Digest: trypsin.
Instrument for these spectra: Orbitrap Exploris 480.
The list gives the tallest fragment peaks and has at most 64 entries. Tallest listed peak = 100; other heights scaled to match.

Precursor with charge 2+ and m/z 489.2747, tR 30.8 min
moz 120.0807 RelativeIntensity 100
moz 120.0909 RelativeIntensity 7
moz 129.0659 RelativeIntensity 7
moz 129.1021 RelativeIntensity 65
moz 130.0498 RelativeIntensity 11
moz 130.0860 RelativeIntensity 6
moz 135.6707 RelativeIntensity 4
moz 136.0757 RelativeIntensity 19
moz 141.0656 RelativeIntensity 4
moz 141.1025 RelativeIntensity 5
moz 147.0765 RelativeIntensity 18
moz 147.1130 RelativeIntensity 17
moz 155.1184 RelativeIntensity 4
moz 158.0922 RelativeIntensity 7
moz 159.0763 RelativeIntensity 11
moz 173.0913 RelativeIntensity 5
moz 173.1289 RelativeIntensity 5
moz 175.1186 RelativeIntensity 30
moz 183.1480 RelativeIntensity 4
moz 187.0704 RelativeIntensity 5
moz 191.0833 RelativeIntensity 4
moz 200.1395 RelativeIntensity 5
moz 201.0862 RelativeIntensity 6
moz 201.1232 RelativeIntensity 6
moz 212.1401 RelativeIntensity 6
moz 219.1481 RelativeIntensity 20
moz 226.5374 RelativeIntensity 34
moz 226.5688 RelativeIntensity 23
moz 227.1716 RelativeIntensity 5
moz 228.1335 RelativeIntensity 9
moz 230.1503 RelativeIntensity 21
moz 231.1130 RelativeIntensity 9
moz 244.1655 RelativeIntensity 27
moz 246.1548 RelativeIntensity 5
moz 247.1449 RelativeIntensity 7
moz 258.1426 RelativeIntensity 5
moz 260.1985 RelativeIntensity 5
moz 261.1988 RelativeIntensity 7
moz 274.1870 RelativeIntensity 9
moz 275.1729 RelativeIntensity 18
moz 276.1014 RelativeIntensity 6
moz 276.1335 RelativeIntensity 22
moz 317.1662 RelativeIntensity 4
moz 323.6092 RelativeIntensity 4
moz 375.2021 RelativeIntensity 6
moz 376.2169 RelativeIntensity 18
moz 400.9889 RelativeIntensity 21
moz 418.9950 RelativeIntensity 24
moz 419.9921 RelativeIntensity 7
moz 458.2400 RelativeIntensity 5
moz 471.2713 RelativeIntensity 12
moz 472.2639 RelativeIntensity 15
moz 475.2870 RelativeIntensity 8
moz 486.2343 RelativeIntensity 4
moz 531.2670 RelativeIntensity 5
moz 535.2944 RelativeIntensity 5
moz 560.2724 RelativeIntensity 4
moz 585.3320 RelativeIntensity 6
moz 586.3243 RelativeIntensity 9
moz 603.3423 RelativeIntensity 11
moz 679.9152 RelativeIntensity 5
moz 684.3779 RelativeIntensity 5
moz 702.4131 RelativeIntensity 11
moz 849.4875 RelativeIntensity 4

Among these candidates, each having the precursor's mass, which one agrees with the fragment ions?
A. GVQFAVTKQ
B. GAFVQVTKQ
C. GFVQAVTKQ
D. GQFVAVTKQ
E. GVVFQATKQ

B (GAFVQVTKQ). b and y ions matched: 4 for A, 10 for B, 4 for C, 4 for D and 3 for E.

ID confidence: very strong, 99%
Fragment matches: immonium F = 120.0807; b3 = 276.1335; y3 = 376.2169; y2 = 275.1729; y1 = 147.0765; y5 = 603.3423; y1-NH3 = 130.0498; y6 = 702.4131; y5-NH3 = 586.3243; y4 = 475.2870; b2 = 129.0659; b4 = 375.2021; y5-H2O = 585.3320; y2-NH3 = 258.1426; b5-NH3 = 486.2343; y7 = 849.4875